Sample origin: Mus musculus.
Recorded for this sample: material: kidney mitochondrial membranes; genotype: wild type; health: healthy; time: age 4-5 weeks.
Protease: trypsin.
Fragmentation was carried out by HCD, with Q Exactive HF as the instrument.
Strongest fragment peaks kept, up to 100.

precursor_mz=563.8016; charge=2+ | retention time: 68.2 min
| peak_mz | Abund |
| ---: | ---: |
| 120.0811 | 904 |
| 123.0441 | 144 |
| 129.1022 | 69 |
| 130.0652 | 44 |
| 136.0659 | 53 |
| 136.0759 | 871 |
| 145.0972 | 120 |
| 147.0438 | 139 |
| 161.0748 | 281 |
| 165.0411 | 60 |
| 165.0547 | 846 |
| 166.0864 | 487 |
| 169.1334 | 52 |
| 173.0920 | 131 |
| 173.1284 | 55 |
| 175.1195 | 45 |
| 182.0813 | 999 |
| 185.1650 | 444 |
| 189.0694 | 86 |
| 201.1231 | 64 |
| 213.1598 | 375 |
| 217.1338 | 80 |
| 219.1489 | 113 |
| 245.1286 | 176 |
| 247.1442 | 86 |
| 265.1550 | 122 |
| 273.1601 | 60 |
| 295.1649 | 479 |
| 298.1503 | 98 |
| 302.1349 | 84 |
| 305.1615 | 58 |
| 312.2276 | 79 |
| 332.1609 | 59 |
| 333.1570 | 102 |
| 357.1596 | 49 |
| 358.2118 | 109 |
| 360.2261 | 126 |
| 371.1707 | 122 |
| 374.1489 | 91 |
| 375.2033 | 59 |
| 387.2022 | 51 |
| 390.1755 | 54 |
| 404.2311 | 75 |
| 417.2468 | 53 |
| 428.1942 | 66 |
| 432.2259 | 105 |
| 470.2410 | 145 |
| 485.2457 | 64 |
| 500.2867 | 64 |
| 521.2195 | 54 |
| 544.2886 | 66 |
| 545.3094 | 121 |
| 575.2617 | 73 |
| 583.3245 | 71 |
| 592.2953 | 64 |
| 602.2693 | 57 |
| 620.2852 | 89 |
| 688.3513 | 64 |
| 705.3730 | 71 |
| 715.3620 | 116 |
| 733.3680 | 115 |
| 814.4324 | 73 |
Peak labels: 182.0813 = y1+ +Y, 295.1649 = y2+ +L, 189.0694 = b2+ +GM, 374.1489 = b5+ +GGA, 521.2195 = b6+ +F, 620.2852 = b7+ +V, 733.3680 = b8+ +L, 602.2693 = b7-H2O+, 715.3620 = b8-H2O+, 814.4324 = b9-H2O+, 161.0748 = a2+, 705.3730 = a8+, 185.1650 = internal VL-CO, 213.1598 = internal VL, 219.1489 = internal FV-CO, 247.1442 = internal FV, 312.2276 = internal VLV, 333.1570 = internal GGAF, 360.2261 = internal FVL, 375.2033 = internal GAFV, 120.0811 = F immonium, 136.0759 = Y immonium
Best match: GMGGAFVLVLY
Estimated confidence: 0.99
Also possible: -
Mods: none; Share of listed intensity explained: 56%; Bond coverage: 7 of 10; Termini: one end was not made by the enzyme